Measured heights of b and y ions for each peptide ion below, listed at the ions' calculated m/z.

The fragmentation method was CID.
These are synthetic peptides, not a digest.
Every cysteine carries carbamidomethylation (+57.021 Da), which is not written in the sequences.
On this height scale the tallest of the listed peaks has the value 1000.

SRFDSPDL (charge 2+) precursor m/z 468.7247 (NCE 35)
[593.268,1000] b5
[805.348,950] b7
[344.182,760] y3
[403.177,620] b7++
[345.664,250] b6++
[506.236,220] b4
[431.214,190] y4
[693.309,130] y6
[391.209,90] b3
[244.140,70] b2
[425.209,60] y7++
[247.129,30] y2
[546.241,20] y5
[690.321,20] b6

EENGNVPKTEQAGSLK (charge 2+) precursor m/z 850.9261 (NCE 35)
[1058.584,1000] y10
[833.436,340] y8
[721.884,240] y14++
[786.405,90] y15++
[643.268,80] b6
[1157.652,70] y11
[732.389,50] y7
[1098.506,40] b10
[475.287,30] y5
[603.346,30] y6
[777.873,30] b15++
[961.531,30] y9
[404.250,20] y4
[481.269,20] y9++
[664.862,20] y13++
[1554.740,20] b15
[544.200,10] b5
[579.330,10] y11++
[721.331,10] b14++
[1271.695,10] y12
[1328.717,10] y13

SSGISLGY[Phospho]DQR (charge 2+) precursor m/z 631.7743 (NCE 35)
[718.256,1000] y5
[918.372,960] y7
[831.340,360] y6
[545.293,190] b6
[303.178,150] y2
[345.177,140] b4
[661.234,140] y4
[960.371,130] b9
[432.209,80] b5
[418.204,70] y3
[516.232,70] y8++
[232.093,50] b3
[459.689,50] y7++
[588.258,40] y10++
[602.314,40] b7
[845.344,40] b8
[1088.430,40] b10
[416.173,20] y6++
[1031.456,20] y8

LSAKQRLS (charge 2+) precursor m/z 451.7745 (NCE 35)
[395.233,1000] y7++
[351.716,800] y6++
[503.294,743] y4
[399.253,486] b7++
[400.255,428] b4
[342.711,343] b6++
[631.389,286] y5
[702.426,286] y6
[316.198,200] y5++
[375.235,143] y3
[201.123,114] b2
[528.314,57] b5
[684.415,57] b6
[789.458,57] y7